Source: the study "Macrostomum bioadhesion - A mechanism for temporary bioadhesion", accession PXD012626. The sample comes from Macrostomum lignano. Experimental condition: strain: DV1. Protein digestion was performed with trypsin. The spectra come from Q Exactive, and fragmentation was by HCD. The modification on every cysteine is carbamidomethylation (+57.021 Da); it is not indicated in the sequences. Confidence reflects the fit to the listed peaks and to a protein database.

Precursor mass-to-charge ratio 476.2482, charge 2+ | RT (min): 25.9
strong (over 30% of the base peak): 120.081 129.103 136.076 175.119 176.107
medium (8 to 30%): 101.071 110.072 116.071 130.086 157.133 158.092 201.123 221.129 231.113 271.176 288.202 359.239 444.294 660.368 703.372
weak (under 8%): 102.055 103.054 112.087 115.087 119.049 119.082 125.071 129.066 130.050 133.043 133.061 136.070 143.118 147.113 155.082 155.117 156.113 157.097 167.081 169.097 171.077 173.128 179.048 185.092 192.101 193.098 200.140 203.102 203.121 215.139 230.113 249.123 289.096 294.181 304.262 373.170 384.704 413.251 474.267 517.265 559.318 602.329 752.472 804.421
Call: FTTQDALR (high)
Calculated mass: 950.4821 Da
Precursor error: -0.3 ppm
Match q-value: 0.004
Precursor neutral mass: 950.482 Da
Specificity: one end was not made by the enzyme
Residues whose order the peaks leave open: none
Marked peaks:
- imm(Q), 101.071
- imm(R-NH3), 112.087
- imm(F), 120.081
- y(1)-NH3, 158.092
- y(1), 175.119
- a(2), 221.129
- b(2)-H2O, 231.113
- b(2), 249.123
- y(2)-NH3, 271.176
- y(2), 288.202
- y(3), 359.239
- y(4), 474.267
- y(5), 602.329
- y(6), 703.372
- y(7), 804.421